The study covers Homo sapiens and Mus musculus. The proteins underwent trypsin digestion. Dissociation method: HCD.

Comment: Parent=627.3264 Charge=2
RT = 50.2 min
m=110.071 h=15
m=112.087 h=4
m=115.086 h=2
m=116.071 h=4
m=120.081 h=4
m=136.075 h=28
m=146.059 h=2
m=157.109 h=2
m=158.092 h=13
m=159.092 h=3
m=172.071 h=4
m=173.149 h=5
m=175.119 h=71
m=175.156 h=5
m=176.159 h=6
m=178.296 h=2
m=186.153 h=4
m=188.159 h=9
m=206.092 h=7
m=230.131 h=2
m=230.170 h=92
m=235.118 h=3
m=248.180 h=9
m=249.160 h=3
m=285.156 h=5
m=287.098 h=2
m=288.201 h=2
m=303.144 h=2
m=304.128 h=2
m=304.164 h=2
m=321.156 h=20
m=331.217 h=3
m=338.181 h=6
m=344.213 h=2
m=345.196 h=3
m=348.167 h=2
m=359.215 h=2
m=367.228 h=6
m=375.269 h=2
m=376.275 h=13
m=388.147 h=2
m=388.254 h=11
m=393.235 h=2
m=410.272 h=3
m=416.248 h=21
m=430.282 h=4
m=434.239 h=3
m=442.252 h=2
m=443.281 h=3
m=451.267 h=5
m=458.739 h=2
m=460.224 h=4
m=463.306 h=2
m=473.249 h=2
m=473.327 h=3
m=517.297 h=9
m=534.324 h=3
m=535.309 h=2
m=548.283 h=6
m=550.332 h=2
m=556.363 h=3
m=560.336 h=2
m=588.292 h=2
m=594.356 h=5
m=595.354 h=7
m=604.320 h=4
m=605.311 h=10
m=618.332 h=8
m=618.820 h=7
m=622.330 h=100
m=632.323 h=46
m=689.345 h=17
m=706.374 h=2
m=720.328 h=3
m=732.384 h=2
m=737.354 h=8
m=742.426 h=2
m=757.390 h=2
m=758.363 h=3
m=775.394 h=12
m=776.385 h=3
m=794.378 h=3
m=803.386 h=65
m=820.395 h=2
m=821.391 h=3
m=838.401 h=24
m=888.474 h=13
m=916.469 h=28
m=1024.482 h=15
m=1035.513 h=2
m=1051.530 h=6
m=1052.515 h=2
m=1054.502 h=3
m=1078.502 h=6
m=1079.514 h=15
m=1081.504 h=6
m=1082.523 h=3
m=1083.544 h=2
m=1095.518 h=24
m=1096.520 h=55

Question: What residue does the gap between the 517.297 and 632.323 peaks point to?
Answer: The residue mass of aspartate (D) is 115.027, which matches the gap of 115.026.

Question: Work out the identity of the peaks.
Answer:
- y1, 175.12
- y2, 338.18
- y3, 451.27
- y5, 622.33
- y6, 737.35
- y7, 838.40
- b1, 416.25
- b2, 517.30
- b3, 632.32
- b4, 689.35
- b5, 803.39
- b6, 916.47
- y1-H2O, 157.11
- y1-NH3, 158.09
- y2-NH3, 321.16
- y3-NH3, 434.24
- y4-NH3, 548.28
- y6-NH3, 720.33
- y7-H2O, 820.40
- a1, 388.25
- a5, 775.39
- a6, 888.47
- int GN, 172.07
- int GNL, 285.16
- int DGN, 287.10
- int TDGN, 388.15
- R-NH3 immonium, 112.09
- Y immonium, 136.08
- W immonium, 159.09
- cleaved tag, 230.17

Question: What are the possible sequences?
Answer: {"(tmt)-WTDGNLYR": 0.99}

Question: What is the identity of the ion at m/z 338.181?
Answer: The peak at m/z 338.181 belongs to y2, i.e. the last 2 residues (YR), charge 1+.

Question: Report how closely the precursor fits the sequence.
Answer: Calculated m/z: 627.3274; error: -1.7 ppm.

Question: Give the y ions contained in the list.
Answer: y1, y2, y3, y5, y6 and y7.

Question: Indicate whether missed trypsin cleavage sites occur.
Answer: No missed cleavages.